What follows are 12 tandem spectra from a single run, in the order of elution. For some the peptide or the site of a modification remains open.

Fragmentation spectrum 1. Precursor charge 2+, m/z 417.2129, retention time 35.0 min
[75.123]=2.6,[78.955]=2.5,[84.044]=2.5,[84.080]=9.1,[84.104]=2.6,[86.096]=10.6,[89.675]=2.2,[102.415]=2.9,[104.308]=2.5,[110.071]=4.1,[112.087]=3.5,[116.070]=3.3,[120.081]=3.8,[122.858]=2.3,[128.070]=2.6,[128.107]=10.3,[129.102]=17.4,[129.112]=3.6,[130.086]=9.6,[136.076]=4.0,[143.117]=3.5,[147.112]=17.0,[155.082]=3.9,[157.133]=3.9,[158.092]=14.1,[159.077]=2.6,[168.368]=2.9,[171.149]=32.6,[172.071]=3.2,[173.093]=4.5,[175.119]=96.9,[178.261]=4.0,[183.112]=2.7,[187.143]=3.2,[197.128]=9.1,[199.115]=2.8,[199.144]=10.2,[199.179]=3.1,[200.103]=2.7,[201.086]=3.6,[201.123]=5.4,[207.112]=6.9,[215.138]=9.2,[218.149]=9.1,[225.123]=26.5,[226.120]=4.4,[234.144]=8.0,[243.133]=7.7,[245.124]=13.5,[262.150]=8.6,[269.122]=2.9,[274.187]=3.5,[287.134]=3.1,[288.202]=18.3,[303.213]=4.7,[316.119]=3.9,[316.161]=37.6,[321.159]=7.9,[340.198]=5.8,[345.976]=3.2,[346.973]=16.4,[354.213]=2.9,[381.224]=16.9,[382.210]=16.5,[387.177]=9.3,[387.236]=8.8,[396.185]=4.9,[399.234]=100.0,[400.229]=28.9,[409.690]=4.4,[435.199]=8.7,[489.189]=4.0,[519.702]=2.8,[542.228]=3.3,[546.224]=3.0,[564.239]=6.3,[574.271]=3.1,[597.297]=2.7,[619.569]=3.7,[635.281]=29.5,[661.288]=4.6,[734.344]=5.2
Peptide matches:
#1 VVAENC[+71.0371]K: 0.90
Peak annotations: y1 147.112; y2 321.159; y3 435.199; y4 564.239; y5 635.281; y6 734.344; b2 199.144; y1-H2O 129.102; y1-NH3 130.086; y4-H2O 546.224; a2 171.149; immonium E-H2O 84.044; immonium K-NH3 84.080

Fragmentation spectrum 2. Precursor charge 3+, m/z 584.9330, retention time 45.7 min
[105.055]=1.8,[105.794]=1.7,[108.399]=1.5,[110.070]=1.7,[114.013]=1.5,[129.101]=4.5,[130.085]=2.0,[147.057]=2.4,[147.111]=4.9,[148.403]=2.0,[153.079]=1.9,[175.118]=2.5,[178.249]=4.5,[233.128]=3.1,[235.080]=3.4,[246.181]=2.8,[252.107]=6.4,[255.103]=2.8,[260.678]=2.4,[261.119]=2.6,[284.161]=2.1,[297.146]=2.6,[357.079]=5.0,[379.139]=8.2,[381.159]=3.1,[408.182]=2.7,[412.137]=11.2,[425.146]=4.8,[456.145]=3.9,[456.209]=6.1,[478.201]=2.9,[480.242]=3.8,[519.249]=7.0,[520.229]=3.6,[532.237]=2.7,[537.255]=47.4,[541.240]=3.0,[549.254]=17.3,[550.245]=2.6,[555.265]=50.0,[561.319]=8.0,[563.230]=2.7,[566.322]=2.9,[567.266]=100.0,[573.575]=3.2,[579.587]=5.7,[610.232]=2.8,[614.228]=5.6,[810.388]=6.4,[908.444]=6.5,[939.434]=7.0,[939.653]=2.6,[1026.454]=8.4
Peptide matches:
#1 NHTSC[+71.0371]ISEDEKYQK: 0.90
Peak annotations: y1 147.111; y4 566.322; y6 810.388; y7 939.434; y8 1026.454; b2 252.107; b5 614.228; y1-H2O 129.101; y1-NH3 130.085; b2-NH3 235.080; immonium H 110.070

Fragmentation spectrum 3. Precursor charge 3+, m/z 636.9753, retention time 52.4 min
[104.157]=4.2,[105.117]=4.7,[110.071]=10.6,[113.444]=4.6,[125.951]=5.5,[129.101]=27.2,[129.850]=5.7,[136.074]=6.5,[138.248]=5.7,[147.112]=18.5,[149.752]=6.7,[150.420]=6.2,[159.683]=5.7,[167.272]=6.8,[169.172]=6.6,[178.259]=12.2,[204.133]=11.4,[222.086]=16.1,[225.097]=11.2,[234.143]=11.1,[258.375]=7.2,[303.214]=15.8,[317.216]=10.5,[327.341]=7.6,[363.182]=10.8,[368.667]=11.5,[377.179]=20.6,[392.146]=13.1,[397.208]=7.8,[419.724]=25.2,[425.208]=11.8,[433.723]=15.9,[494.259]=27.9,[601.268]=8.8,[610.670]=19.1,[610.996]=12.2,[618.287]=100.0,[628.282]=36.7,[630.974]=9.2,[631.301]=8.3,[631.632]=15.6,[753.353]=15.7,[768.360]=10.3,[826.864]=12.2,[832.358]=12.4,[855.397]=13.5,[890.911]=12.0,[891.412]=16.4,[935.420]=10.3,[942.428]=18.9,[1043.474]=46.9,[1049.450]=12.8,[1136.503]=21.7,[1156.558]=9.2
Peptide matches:
#1 KKEDDHITSSSC[+71.0371]NFVK: 0.90
Peak annotations: y1 147.112; y6 768.360; y7 855.397; y8 942.428; y9 1043.474; y10 1156.558; y14^2 826.864; y15^2 890.911; b2^2 129.101; b6 753.353; b6^2 377.179; b7^2 433.723; b14^2 832.358; b6-NH3^2 368.667; b7-NH3^2 425.208; precursor-H2O^3 630.974; precursor-NH3^3 631.301; immonium H 110.071; precursor-NH3^3+i 631.632; y15^2+i 891.412

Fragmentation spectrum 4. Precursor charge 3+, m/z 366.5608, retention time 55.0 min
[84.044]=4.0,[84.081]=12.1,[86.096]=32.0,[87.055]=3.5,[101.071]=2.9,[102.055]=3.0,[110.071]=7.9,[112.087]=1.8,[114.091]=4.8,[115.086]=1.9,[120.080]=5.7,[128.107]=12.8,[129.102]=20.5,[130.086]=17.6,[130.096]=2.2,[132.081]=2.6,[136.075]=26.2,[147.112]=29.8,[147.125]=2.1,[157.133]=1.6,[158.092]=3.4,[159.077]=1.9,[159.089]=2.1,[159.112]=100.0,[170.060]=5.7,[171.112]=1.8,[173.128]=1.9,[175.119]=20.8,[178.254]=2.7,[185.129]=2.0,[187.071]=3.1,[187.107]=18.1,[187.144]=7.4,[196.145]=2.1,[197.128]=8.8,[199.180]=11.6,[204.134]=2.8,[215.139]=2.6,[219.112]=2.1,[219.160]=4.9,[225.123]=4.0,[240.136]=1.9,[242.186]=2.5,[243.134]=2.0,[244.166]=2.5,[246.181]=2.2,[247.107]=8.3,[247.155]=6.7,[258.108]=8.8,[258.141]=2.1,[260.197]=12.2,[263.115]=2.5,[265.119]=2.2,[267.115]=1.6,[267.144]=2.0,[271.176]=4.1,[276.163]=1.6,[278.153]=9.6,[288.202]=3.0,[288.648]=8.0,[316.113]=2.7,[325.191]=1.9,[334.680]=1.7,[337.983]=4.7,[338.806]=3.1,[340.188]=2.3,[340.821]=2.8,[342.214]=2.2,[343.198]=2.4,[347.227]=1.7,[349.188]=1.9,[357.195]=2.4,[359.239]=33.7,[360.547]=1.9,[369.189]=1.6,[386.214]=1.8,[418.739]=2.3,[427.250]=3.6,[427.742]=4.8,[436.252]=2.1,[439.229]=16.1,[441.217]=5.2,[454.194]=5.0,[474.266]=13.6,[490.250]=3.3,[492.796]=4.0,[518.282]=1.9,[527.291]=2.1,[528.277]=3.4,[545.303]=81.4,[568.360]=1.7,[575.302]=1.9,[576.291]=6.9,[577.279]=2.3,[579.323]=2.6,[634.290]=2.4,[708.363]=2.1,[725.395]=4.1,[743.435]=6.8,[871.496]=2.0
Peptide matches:
#1 LLQTRPLEK: 0.80
Peak annotations: y1 147.112; y6 743.435; y7 871.496; y7^2 436.252; y8^2 492.796; y1-H2O 129.102; y1-NH3 130.086; y2-H2O 258.141; y7-H2O^2 427.250; y7-NH3^2 427.742; a2 199.180; immonium E-H2O 84.044; immonium K-NH3 84.081; immonium L/I 86.096; immonium Q 101.071; immonium E 102.055; immonium R-NH3 112.087

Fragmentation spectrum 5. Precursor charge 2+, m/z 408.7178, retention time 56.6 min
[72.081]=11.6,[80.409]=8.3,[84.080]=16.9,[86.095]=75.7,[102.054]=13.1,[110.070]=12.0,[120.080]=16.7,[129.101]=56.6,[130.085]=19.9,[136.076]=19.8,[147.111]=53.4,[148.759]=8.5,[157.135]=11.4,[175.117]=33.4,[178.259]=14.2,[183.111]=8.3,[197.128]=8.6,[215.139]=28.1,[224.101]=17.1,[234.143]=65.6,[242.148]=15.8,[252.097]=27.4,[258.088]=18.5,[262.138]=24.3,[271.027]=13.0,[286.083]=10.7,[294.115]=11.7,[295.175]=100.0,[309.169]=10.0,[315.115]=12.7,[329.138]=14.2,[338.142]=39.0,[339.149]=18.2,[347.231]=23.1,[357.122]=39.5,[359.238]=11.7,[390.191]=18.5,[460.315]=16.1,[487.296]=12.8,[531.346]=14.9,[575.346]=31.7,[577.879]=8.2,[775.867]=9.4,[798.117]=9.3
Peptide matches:
#1 [-17.0265]-QC[+71.0371]ALISK: 0.90
Peak annotations: y1 147.111; y2 234.143; y3 347.231; y4 460.315; y5 531.346; b2 286.083; b3 357.122; y1-H2O 129.101; y1-NH3 130.085; a2 258.088; immonium K-NH3 84.080; immonium L/I 86.095

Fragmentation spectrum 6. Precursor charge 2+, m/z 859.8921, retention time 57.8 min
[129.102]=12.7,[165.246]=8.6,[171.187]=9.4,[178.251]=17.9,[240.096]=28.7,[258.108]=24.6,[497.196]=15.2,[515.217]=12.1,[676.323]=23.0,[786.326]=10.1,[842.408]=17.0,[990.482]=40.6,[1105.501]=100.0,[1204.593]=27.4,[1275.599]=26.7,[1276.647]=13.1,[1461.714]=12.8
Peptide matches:
#1 HNSLFDYLDHTDNK: 0.60
Peak annotations: y7 842.408; b8 990.482; b9 1105.501; y1-H2O 129.102

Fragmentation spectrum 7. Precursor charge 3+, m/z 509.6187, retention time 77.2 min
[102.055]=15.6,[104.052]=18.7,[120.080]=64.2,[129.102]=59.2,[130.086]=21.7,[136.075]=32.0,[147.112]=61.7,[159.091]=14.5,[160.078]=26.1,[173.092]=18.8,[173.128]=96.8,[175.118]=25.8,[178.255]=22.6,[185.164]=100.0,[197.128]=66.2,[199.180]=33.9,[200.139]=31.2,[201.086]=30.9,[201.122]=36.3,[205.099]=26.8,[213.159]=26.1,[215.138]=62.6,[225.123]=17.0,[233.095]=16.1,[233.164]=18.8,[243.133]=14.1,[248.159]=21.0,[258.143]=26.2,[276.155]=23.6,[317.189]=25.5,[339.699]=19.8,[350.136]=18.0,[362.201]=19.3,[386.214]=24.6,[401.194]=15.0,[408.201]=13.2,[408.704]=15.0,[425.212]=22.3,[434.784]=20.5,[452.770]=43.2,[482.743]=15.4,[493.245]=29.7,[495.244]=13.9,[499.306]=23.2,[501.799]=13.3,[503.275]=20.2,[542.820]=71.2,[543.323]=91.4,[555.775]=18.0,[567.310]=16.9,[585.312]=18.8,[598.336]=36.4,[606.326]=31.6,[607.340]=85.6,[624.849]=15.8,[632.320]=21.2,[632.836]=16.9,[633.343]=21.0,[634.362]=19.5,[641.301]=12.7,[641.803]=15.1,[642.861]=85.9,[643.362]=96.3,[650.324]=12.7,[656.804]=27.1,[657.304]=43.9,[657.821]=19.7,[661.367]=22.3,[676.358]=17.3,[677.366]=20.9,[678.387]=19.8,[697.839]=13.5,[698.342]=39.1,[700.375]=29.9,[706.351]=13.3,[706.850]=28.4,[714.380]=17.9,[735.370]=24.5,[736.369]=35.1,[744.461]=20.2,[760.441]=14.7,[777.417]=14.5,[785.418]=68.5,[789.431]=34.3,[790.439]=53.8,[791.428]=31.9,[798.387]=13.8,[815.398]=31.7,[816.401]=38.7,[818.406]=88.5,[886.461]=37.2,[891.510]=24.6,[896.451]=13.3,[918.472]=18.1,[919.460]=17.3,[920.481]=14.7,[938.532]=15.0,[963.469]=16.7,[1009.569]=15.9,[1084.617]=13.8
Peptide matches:
#1 ELAESEIRPLIEK: 0.99
Elemental formula: C67H115N17O23 | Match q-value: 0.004
Peak annotations: y1 147.112; y2 276.155; y7^2 434.784; y8^2 499.306; y9^2 542.820; y10^2 607.340; y11^2 642.861; b2 243.133; y1-H2O 129.102; y1-NH3 130.086; y2-H2O 258.143; y10-H2O^2 598.336; b2-H2O 225.123; a1 102.055; a2 215.138; y9^2+i 543.323; y11^2+i 643.362

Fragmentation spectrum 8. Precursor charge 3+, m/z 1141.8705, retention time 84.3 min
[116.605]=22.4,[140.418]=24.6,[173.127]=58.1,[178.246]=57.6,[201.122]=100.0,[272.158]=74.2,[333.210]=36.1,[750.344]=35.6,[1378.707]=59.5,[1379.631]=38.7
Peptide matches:
#1 SLAYNVSNDYSHHDIESITFEETSHTIVSK: 0.60
Peak annotations: y3 333.210; y12 1378.707; b2 201.122; b3 272.158; y24-H2O^2 1379.631; a2 173.127

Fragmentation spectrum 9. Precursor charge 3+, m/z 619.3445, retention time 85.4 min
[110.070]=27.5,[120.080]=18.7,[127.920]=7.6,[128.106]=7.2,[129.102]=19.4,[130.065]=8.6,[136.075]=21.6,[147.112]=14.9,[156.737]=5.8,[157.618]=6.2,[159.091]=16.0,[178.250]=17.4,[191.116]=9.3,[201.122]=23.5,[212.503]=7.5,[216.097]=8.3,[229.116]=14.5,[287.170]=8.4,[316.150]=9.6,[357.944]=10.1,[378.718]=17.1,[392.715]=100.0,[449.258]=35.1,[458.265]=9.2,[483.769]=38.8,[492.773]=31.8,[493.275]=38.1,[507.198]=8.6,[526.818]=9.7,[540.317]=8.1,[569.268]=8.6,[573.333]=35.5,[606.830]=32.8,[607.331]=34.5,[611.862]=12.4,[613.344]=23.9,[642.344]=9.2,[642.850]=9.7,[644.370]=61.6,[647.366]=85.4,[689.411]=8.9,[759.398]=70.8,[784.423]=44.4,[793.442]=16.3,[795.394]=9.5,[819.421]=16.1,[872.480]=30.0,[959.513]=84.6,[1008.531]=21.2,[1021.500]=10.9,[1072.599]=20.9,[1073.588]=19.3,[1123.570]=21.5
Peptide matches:
#1 RPFFVHLSIDAPVTTR: 0.90
Elemental formula: C86H134N24O22 | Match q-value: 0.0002
Peak annotations: y5 573.333; y5^2 287.170; y6 644.370; y7 759.398; y8 872.480; y9 959.513; y10 1072.599; b5 647.366; b6 784.423; b6^2 392.715; b7^2 449.258; b8^2 492.773; b10^2 606.830; b11^2 642.344; b8-H2O^2 483.769; precursor-H2O^3 613.344; internal LS 201.122; internal ID 229.116; internal SID 316.150; immonium H 110.070; immonium F 120.080; b8^2+i 493.275; b10^2+i 607.331; b11^2+i 642.850

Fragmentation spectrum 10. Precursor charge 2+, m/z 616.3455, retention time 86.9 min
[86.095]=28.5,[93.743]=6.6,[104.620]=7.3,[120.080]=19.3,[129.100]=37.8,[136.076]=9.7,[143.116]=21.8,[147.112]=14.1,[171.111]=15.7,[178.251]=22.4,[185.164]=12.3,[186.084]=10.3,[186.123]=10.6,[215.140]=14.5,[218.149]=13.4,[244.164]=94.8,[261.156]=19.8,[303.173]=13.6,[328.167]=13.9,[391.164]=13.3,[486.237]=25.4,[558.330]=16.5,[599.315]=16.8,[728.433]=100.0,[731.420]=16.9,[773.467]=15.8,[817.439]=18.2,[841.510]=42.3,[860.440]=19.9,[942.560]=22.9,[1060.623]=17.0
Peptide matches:
#1 GTMTLIGGVVAGR: 0.90
Elemental formula: C52H94N16O16S | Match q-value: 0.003
Peak annotations: y3 303.173; y6 558.330; y8 728.433; y9 841.510; y10 942.560; b4 391.164; b5-H2O 486.237; b6-H2O 599.315; immonium L/I 86.095

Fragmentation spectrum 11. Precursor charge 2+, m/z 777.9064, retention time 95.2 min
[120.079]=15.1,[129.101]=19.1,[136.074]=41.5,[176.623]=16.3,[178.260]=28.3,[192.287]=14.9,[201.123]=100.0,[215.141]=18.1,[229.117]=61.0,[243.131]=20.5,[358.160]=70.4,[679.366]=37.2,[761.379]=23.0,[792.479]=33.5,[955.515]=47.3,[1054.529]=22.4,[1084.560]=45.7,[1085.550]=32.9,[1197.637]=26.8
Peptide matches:
#1 DIEIEYINGYVVK: 0.90
Elemental formula: C72H111N15O23 | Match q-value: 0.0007
Peak annotations: y6 679.366; y8 955.515; y9 1084.560; y10 1197.637; b2 229.117; b3 358.160; y1-H2O 129.101; a2 201.123; internal IE 243.131; immonium Y 136.074

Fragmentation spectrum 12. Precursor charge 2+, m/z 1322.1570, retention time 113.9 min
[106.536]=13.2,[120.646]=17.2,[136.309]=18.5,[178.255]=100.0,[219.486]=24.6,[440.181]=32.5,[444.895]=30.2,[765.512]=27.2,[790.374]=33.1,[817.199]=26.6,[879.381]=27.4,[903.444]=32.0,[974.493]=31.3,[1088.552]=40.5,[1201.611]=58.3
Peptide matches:
#1 (+42.01)-SFYQPSLSLYDVLNALSNQTGQR: 0.60
Peak annotations: y7 790.374; y8 903.444; y9 974.493; y10 1088.552; y11 1201.611; b3 440.181

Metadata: Sample details: organism: Saccharomyces cerevisiae. Proteins were cut into peptides with trypsin. The fragments were produced by HCD.